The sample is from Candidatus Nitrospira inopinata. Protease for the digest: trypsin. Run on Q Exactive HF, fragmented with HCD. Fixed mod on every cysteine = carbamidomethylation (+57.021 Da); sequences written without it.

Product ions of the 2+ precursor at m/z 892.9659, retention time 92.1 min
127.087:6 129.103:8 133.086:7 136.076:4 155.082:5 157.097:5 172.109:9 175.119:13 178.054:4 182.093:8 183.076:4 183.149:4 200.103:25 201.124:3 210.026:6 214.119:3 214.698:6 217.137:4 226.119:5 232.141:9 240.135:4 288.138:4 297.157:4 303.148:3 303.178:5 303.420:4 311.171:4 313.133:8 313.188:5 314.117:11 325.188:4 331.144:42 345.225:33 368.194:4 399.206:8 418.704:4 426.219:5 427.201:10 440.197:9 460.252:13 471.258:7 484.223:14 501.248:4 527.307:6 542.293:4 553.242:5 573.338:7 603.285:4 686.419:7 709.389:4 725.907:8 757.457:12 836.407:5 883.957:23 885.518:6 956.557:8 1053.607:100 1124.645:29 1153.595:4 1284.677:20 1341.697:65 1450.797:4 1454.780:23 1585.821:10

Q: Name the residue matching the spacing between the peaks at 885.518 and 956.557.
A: Observed difference: 71.039. Matching residue: alanine (A). Residue mass: 71.037.

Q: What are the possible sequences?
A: QAMLGCAPAQALLDLGR
Confidence: 0.99

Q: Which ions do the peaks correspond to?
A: {"172.109": "a2", "175.119": "y1", "182.093": "b2-H2O", "183.076": "b2-NH3", "200.103": "b2", "232.141": "y2", "240.135": "APA internal", "297.157": "PAQ internal", "303.148": "a3", "313.133": "b3-H2O", "313.188": "QAL internal", "314.117": "b3-NH3", "331.144": "b3", "345.225": "y3", "368.194": "APAQ internal", "426.219": "b4-H2O", "427.201": "b4-NH3", "460.252": "y4", "484.223": "b5-NH3", "501.248": "b5", "527.307": "y10++", "573.338": "y5", "686.419": "y6", "757.457": "y7", "883.957": "p-H2O++", "885.518": "y8", "956.557": "y9", "1053.607": "y10", "1124.645": "y11", "1284.677": "y12", "1341.697": "y13", "1454.780": "y14", "1585.821": "y15"}

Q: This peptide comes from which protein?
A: CRISPR-associated protein Csd2 (NITINOP_2581, A0A0S4KSV4), residues 261 to 277.

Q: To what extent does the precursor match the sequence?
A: Using the theoretical m/z of 892.9609, one obtains an error of +5.6 ppm.

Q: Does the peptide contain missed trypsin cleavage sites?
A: No, none.